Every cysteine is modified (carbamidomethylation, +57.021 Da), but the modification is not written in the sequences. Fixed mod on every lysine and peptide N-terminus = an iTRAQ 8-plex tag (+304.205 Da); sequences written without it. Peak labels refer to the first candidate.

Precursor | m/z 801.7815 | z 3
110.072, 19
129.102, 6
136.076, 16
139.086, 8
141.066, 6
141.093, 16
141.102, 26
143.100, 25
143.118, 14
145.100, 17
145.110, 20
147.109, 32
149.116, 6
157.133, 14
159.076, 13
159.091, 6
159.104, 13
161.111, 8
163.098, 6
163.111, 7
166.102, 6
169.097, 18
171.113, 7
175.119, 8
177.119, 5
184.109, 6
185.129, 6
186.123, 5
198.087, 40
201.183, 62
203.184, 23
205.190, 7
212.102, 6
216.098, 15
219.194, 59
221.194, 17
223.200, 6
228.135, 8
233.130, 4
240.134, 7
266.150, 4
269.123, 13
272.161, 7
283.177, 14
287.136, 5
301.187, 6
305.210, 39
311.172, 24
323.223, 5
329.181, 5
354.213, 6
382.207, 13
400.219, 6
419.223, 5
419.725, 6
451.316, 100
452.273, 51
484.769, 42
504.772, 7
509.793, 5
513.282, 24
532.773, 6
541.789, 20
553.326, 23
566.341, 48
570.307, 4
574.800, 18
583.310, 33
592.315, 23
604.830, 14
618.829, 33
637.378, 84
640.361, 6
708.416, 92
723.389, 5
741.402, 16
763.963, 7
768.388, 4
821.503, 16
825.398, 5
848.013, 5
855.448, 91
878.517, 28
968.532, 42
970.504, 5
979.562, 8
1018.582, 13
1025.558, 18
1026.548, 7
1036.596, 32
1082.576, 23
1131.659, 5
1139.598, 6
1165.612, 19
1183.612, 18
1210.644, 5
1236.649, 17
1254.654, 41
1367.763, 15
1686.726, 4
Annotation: 451.316 (y1+ +K); 566.341 (y2+ +D); 637.378 (y3+ +A); 708.416 (y4+ +A); 821.503 (y5+ +I); 878.517 (y6+ +G); 979.562 (y7+ +T); 1036.596 (y8+ +G); 452.273 (b1+ +F); 553.326 (b2+ +T); 640.361 (b3+ +S); 741.402 (b4+ +T); 855.448 (b5+ +N); 968.532 (b6+ +L); 1025.558 (b7+ +G); 1082.576 (b8+ +G); 1183.612 (b9+ +T); 1254.654 (b10+ +A); 1367.763 (b11+ +I); 1018.582 (y8-H2O+); 509.793 (y8-H2O++); 1131.659 (y9-H2O+); 723.389 (b4-H2O+); 1165.612 (b9-H2O+); 1236.649 (b10-H2O+); 141.066 (int GT-H2O); 143.118 (int LG-CO); 157.133 (int AI-CO); 159.076 (int GT); 171.113 (int LG); 185.129 (int AI); 198.087 (int TN-H2O); 216.098 (int TN); 228.135 (int NL); 272.161 (int IGT); 287.136 (int GGTA); 311.172 (int TNL-H2O); 329.181 (int TNL); 305.210 (intact tag)
Peptide call: FTSTNLGGTAIGTGIAADK (near certain, 99%)
Modified residues: only the fixed ones
Error: -1.7 ppm
Cleavages seen: 18 of 18
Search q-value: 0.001
Residues whose order the peaks leave open: none

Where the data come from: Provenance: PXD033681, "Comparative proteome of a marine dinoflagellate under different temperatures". organism=Prorocentrum donghaiense. The sample: material: cells; medium: K medium in filtered seawater (30 psu); itraq mix: 19, 22, 25 and 28 °C, two biological replicates each. The digesting enzyme was trypsin. How were the spectra acquired? On Q Exactive, using HCD.